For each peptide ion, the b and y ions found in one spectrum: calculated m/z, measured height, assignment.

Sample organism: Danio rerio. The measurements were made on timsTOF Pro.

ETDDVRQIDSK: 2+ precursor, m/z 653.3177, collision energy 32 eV
234.14 19 y2
346.12 100 b3
349.17 81 y3
461.15 77 b4
462.26 19 y4
560.22 32 b5
590.31 72 y5
716.32 35 b6
746.42 65 y6
844.38 84 b7
845.48 16 y7
957.46 75 b8
960.51 19 y8
1072.49 63 b9
1075.54 51 y9
1159.52 35 b10
1176.59 54 y10

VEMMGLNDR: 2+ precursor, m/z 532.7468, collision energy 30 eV
229.12 9 b2
360.16 6 b3
404.19 8 y3
517.27 22 y4
574.29 100 y5
705.33 68 y6
836.38 35 y7
890.37 5 b8
965.42 13 y8

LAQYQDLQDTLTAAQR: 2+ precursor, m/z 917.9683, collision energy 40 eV
313.19 32 b3
374.21 58 y3
445.25 100 y4
476.25 32 b4
546.30 64 y5
604.31 99 b5
659.38 29 y6
760.43 12 y7
832.42 30 b7
875.46 30 y8
960.48 29 b8
1003.52 26 y9
1075.51 36 b9
1231.63 53 y11

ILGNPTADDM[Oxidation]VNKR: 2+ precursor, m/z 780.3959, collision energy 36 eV
227.18 100 b2
284.20 20 b3
303.21 38 y2
398.24 39 b4
417.26 40 y3
495.29 54 b5
516.33 41 y4
596.34 29 b6
663.36 25 y5
667.38 8 b7
778.39 18 y6
782.40 32 b8
893.41 29 y7
897.43 11 b9
964.45 9 y8
1065.50 19 y9
1162.55 33 y10
1333.62 35 y12

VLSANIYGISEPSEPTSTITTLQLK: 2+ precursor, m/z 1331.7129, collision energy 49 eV
260.20 32 y2
371.23 28 b4
388.26 43 y3
485.27 44 b5
501.34 17 y4
598.36 9 b6
602.39 41 y5
703.43 26 y6
761.42 31 b7
816.52 31 y7
818.44 20 b8
917.57 18 y8
931.52 85 b9
1004.60 7 y9
1018.56 7 b10
1105.65 20 y10
1147.60 40 b11
1202.70 7 y11
1331.68 100 b13
1331.74 12 y12
1460.73 21 b14
1515.83 29 y14

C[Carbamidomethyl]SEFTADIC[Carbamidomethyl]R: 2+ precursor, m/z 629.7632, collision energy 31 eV
248.07 26 b2
335.15 38 y2
377.11 100 b3
448.23 37 y3
524.18 30 b4
563.26 57 y4
625.23 28 b5
634.30 52 y5
735.35 36 y6
811.29 18 b7
882.41 35 y7
1011.46 30 y8
1098.49 7 y9

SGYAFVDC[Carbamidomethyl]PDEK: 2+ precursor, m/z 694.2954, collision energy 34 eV
276.16 8 y2
308.12 35 b3
379.16 54 b4
391.18 25 y3
488.24 34 y4
526.23 20 b5
625.30 62 b6
648.27 40 y5
740.33 8 b7
763.29 37 y6
862.36 77 y7
1009.43 100 y8
1080.47 31 y9

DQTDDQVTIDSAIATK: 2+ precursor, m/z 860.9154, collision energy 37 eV
244.09 66 b2
248.16 12 y2
319.20 100 y3
345.14 10 b3
432.28 38 y4
460.17 34 b4
503.32 49 y5
575.19 62 b5
590.35 29 y6
703.25 25 b6
705.38 19 y7
802.32 27 b7
818.46 27 y8
903.37 43 b8
919.51 20 y9
1016.45 25 b9
1018.58 25 y10
1131.48 25 b10
1289.55 11 b12
1402.63 33 b13